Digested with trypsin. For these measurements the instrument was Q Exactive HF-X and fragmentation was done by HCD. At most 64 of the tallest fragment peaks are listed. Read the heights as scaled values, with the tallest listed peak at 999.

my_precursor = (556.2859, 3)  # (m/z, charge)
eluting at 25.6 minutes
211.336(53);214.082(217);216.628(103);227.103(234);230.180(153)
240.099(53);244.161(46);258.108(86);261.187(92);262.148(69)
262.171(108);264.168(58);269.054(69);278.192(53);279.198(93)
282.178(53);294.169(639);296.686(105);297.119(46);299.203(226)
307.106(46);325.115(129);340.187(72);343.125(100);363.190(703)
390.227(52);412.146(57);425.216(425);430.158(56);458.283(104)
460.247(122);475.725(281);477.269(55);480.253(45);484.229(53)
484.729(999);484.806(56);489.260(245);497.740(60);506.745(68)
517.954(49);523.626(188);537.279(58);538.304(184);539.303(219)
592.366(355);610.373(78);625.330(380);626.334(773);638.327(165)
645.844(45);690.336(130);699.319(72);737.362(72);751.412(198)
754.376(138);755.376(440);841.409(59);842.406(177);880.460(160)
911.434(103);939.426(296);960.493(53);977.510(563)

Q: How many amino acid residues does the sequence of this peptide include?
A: Its length is 13 residues.

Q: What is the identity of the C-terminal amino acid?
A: Lysine (K)

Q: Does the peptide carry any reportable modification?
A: Yes, the peptide carries a heavy SILAC label on R1, phosphorylation on S3, a SILAC label on K5 and a SILAC label on K13.

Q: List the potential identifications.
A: R[Label:13C(6)]MS[Phospho]PK[Label:2H(4)]PELTEEQK[Label:2H(4)]
Confidence in the match: confident

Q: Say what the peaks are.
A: 363.19 b3-98, 294.17 b2, 977.51 y8, 592.37 b5-98, 489.26 y8^2, 751.41 y6, 523.63 p-98^3, 638.33 y5, 880.46 y7, 690.34 b5, 460.25 b4-98, 262.17 y2-17, 296.69 b5-98^2, 279.20 y2, 261.19 y2-18, 340.19 internal PEL, 699.32 internal PELTEE, 506.75 b8-17^2, 537.28 y4, 960.49 y8-17, 390.23 y3-18, 645.84 b11-98^2, 480.25 y8-18^2

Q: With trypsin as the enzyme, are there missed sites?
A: No.

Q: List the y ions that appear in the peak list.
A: y2, y4, y5, y6, y7 and y8.

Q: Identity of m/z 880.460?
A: The ion y7 gives the peak at m/z 880.460; it corresponds to the last 7 residues (ELTEEQK), charge 1+.

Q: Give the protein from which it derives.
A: Centrin-2 (CETN2, P41208), residues 18 to 30.